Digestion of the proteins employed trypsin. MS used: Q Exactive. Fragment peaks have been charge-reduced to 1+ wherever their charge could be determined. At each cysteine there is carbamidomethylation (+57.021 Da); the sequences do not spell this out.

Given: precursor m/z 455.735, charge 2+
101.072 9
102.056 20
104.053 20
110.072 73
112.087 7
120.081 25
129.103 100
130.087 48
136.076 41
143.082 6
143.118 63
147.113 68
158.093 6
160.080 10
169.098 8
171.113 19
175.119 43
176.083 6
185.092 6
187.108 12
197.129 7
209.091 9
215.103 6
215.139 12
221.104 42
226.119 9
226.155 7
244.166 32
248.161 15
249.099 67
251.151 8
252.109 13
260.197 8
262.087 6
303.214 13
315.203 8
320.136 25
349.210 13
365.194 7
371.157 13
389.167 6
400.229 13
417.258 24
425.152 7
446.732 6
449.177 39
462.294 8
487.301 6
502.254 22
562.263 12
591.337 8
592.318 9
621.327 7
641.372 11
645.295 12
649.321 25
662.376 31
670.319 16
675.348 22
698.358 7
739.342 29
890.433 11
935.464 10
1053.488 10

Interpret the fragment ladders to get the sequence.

Given a precursor m/z of 455.735 and a charge of 2+, the neutral mass equals 909.455 Da.

y series (read from the C-terminus; start 19.018, water plus a proton):
y1 147.113: +128.095 = K
y2 248.161: +101.048 = T
y3 349.210: +101.049 = T
y4 462.294: +113.084 = L/I
y5 591.337: +129.043 = E
y6 662.376: +71.039 = A
From the last y ion to the whole peptide (MH+): 248.09 = possibly M(+15.99) + T

b series, N-terminal end first, starting from the mass of a proton (1.007):
b2 249.099: +248.092 = possibly M(+15.99) + T
b3 320.136: +71.037 = A
b4 449.177: +129.041 = E
b5 562.263: +113.086 = L/I
From the final b ion to the whole peptide (MH+ minus water): 330.19 = a gap of unknown composition

The steps fix {248.092}AELTTK, where a mass stands for residues that they leave open. Any L could be I.

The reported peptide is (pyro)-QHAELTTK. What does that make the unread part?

- (pyro)-QH: calculated 248.091, observed 248.092
Peptide mass: 909.456 Da (calculated).

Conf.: 99%
Ions assigned: 129.103 (y1-H2O) | 110.072 (immonium H) | 147.113 (y1) | 249.099 (b2) | 130.087 (y1-NH3) | 221.104 (a2) | 449.177 (b4) | 662.376 (y6) | 320.136 (b3) | 102.056 (immonium E) | 248.161 (y2) | 349.210 (y3) | 645.295 (b6-H2O) | 562.263 (b5) | 101.072 (immonium Q) | 462.294 (y4) | 591.337 (y5) | 446.732 (parent-H2O 2+)